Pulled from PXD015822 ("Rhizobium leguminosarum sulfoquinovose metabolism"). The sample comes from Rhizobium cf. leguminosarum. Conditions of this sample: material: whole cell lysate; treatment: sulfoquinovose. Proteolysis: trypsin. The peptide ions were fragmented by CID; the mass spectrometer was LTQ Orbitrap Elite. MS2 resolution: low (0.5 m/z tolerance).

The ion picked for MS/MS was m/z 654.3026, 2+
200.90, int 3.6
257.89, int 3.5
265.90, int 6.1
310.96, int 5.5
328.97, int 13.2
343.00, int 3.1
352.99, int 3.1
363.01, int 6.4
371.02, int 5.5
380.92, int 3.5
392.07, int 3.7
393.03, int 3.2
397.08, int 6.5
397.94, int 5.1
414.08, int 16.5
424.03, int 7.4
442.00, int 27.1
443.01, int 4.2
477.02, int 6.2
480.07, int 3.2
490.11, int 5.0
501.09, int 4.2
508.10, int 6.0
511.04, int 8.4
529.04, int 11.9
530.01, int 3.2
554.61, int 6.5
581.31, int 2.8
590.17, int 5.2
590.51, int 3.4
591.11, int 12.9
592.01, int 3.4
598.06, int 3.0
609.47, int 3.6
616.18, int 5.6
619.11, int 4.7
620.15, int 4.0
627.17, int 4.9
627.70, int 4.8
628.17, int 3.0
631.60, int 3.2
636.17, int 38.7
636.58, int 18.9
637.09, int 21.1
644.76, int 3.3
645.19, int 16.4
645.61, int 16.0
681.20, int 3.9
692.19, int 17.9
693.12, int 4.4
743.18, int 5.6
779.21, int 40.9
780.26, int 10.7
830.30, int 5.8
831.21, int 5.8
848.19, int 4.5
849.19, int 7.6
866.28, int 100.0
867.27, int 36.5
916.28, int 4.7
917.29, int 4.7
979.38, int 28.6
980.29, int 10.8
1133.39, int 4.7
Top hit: AGAEISSTNNGMR
Reliability: 99%
Other contenders: none in contention
Modifications: none
Elemental formula: C50H86N18O21S
Theoretical neutral mass: 1306.5936 Da
Matched intensity: 68%
Bonds covered: 10 of 12
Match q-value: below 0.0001
Observed mass: 1306.591 Da
Fragment ions:
200.90, int 3.6 [none]
257.89, int 3.5 [none]
265.90, int 6.1 [none]
310.96, int 5.5 [b4-H2O]
328.97, int 13.2 [b4]
343.00, int 3.1 [none]
352.99, int 3.1 [none]
363.01, int 6.4 [y3]
371.02, int 5.5 [none]
380.92, int 3.5 [none]
392.07, int 3.7 [none]
393.03, int 3.2 [none]
397.08, int 6.5 [none]
397.94, int 5.1 [none]
414.08, int 16.5 [a5]
424.03, int 7.4 [b5-H2O]
442.00, int 27.1 [b5]
443.01, int 4.2 [b5 isotope]
477.02, int 6.2 [y4]
480.07, int 3.2 [none]
490.11, int 5.0 [y9++]
501.09, int 4.2 [a6]
508.10, int 6.0 [none]
511.04, int 8.4 [b6-H2O]
529.04, int 11.9 [b6]
530.01, int 3.2 [b6 isotope]
554.61, int 6.5 [y10++]
581.31, int 2.8 [none]
590.17, int 5.2 [y11++]
590.51, int 3.4 [none]
591.11, int 12.9 [y5]
592.01, int 3.4 [y5 isotope]
598.06, int 3.0 [b7-H2O]
609.47, int 3.6 [none]
616.18, int 5.6 [b7]
619.11, int 4.7 [none]
620.15, int 4.0 [none]
627.17, int 4.9 [none]
627.70, int 4.8 [none]
628.17, int 3.0 [none]
631.60, int 3.2 [none]
636.17, int 38.7 [none]
636.58, int 18.9 [none]
637.09, int 21.1 [none]
644.76, int 3.3 [none]
645.19, int 16.4 [p-H2O++]
645.61, int 16.0 [none]
681.20, int 3.9 [none]
692.19, int 17.9 [y6]
693.12, int 4.4 [y6 isotope]
743.18, int 5.6 [none]
779.21, int 40.9 [y7]
780.26, int 10.7 [y7 isotope]
830.30, int 5.8 [none]
831.21, int 5.8 [b9]
848.19, int 4.5 [y8-H2O]
849.19, int 7.6 [y8-NH3]
866.28, int 100.0 [y8]
867.27, int 36.5 [y8 isotope]
916.28, int 4.7 [none]
917.29, int 4.7 [none]
979.38, int 28.6 [y9]
980.29, int 10.8 [y9 isotope]
1133.39, int 4.7 [b12]